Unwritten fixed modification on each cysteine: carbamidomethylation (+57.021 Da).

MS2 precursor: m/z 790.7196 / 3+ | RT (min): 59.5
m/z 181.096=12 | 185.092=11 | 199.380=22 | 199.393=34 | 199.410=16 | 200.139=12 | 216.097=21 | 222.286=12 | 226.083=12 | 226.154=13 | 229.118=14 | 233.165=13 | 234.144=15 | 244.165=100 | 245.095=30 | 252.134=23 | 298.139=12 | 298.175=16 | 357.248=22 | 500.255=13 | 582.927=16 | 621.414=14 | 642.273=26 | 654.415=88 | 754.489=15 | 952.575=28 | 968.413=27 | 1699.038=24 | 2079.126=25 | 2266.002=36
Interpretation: (pyro)-QSVENTSTQTDPM(ox)AQVPTVLPK, probable, 90%
Mass error: -2.1 ppm
Explained intensity: 42%
Backbone bonds with an ion: 6 of 21
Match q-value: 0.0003
Precursor neutral mass: 2369.137 Da
Explained peaks: 244.165 y2 | 654.415 y6 | 952.575 y9 | 642.273 b6 | 357.248 y3 | 298.175 int VPT | 226.154 y2-H2O | 298.139 b3

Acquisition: The sample was sourced from Schistosoma mansoni. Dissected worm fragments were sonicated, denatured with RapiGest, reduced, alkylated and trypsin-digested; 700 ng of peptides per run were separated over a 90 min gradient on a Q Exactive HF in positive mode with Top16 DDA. Sample details: material: esophageal fragment of adult worm; time: adult, 45 days after mouse infection. The sample was digested using trypsin. The instrument was Q Exactive HF.